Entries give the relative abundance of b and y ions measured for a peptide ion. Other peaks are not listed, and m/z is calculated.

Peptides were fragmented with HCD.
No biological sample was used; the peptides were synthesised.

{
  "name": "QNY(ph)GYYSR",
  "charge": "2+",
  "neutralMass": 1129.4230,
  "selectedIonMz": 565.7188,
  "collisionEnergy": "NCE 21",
  "peakList": [[175.1190,14,"y1"],[243.1088,10,"b2"],[262.1510,64,"y2"],[425.2143,100,"y3"],[486.1384,7,"b3"],[501.6895,7,"y7++"],[543.1599,4,"b4"],[588.2776,18,"y4"],[645.2991,44,"y5"],[888.3287,29,"y6"],[1002.3717,9,"y7"]]
}

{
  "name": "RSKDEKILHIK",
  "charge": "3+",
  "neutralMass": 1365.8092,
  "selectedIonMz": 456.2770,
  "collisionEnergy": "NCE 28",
  "peakList": [[147.1128,51,"y1"],[244.1404,5,"b2"],[260.1969,21,"y2"],[312.2156,4,"y5++"],[372.2354,11,"b3"],[372.7036,39,"b6++"],[376.2631,11,"y6++"],[397.2558,13,"y3"],[429.2456,22,"b7++"],[440.7844,48,"y7++"],[487.2623,100,"b4"],[510.3398,26,"y4"],[554.3171,92,"b9++"],[610.8591,61,"b10++"],[616.3049,17,"b5"],[623.4239,44,"y5"],[744.3999,6,"b6"],[970.5680,4,"b8"]]
}

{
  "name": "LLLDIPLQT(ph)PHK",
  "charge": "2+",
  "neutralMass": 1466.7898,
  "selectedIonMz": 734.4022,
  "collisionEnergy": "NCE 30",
  "peakList": [[227.1754,56,"b2"],[340.2595,8,"b3"],[381.2245,18,"y3"],[450.7206,8,"y7++"],[455.2864,54,"b4"],[507.2626,9,"y8++"],[568.3705,7,"b5"],[900.4339,100,"y7"],[1013.5179,14,"y8"],[1128.5449,15,"y9"],[1241.6289,11,"y10"]]
}

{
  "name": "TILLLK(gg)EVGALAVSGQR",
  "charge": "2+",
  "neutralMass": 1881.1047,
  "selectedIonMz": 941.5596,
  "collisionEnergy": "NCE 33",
  "peakList": [[175.1190,8,"y1"],[215.1390,44,"b2"],[328.2231,71,"b3"],[360.1990,9,"y3"],[441.3072,36,"b4"],[447.2310,27,"y4"],[546.2994,16,"y5"],[554.3912,8,"b5"],[617.3365,28,"y6"],[664.8677,11,"y12++"],[721.4097,10,"y13++"],[730.4206,21,"y7"],[777.9517,5,"y14++"],[796.5291,8,"b6"],[801.4577,20,"y8"],[834.4938,6,"y15++"],[858.4792,100,"y9"],[925.5717,6,"b7"],[957.5476,65,"y10"],[1024.6401,5,"b8"],[1086.5902,98,"y11"],[1328.7280,76,"y12"],[1441.8121,45,"y13"],[1554.8962,14,"y14"],[1667.9802,4,"y15"]]
}

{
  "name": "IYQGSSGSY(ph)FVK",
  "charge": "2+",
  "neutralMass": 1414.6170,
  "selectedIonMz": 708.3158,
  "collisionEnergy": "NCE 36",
  "peakList": [[147.1128,45,"y1"],[246.1812,25,"y2"],[277.1547,37,"b2"],[390.6700,2,"y6++"],[393.2496,42,"y3"],[405.2133,8,"b3"],[434.1860,5,"y7++"],[636.2793,33,"y4"],[723.3113,33,"y5"],[780.3328,70,"y6"],[867.3648,48,"y7"],[954.3969,34,"y8"],[1011.4183,100,"y9"],[1302.5402,5,"y11"]]
}

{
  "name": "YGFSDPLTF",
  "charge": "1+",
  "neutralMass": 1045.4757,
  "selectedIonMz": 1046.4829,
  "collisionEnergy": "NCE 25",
  "peakList": [[221.0921,1,"b2"],[267.1339,13,"y2"],[368.1605,4,"b3"],[380.2180,2,"y3"],[455.1925,2,"b4"],[477.2708,100,"y4"],[570.2195,27,"b5"],[592.2977,9,"y5"],[667.2722,4,"b6"],[679.3297,4,"y6"],[780.3563,39,"b7"],[826.3981,3,"y7"],[881.4039,36,"b8"],[883.4196,1,"y8"]]
}

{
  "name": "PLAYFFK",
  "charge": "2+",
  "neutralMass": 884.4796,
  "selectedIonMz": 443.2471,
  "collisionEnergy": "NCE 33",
  "peakList": [[147.1128,49,"y1"],[211.1441,45,"b2"],[282.1812,39,"b3"],[294.1812,100,"y2"],[441.2496,63,"y3"],[445.2445,21,"b4"],[592.3130,6,"b5"],[604.3130,33,"y4"],[675.3501,89,"y5"],[788.4341,66,"y6"]]
}

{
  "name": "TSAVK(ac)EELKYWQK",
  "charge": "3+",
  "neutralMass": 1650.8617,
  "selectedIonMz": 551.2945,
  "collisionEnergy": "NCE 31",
  "peakList": [[147.1128,34,"y1"],[189.0870,52,"b2"],[260.1241,10,"b3"],[275.1714,22,"y2"],[461.2507,21,"y3"],[562.2928,13,"y8++"],[624.3140,37,"y4"],[647.3455,100,"y9++"],[696.8797,70,"y10++"],[732.3983,87,"y11++"],[752.4090,25,"y5"],[775.9143,45,"y12++"],[865.4930,15,"y6"],[994.5356,23,"y7"],[1123.5782,39,"y8"],[1293.6837,17,"y9"]]
}